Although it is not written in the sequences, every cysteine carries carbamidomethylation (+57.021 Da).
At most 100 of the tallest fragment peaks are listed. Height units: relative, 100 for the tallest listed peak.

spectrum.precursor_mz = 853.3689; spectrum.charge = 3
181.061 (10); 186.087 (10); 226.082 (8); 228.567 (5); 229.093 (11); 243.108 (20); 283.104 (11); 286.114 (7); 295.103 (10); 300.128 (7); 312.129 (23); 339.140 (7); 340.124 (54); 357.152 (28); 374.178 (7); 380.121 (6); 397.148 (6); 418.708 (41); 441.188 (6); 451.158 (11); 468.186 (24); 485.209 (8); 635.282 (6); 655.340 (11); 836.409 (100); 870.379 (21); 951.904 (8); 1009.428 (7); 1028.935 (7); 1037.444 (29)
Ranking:
- AGGGNQGNYGGNNQGFNN[Deamidated]GGNNRRY, probability 85%
Molecular formula: C102H148N40O39
Monoisotopic mass: 2557.0827 Da
Precursor mass error: +0.8 ppm
Share of listed intensity explained: 76%
Bonds covered: 8 of 24
Interpreted peaks:
836.409 y7
418.708 y7^2
635.282 y11^2
870.379 y16^2
951.904 y17^2
1037.444 y19^2
186.087 b3
243.108 b4
357.152 b5
485.209 b6
1028.935 y19-NH3^2
339.140 b5-H2O
340.124 b5-NH3
468.186 b6-NH3
229.093 NN internal
286.114 GNN internal
300.128 GNQ internal

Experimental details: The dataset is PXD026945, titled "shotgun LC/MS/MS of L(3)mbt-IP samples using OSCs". Source organism: Drosophila melanogaster. The sample: strain: ovarian somatic cells (OSC); material: nuclear extract; medium: Shields and Sang M3 insect medium with fly extract and FBS; extract: anti-L(3)mbt immunoprecipitate. The peptides come from proteins digested with trypsin. Acquired on Q Exactive Plus with HCD.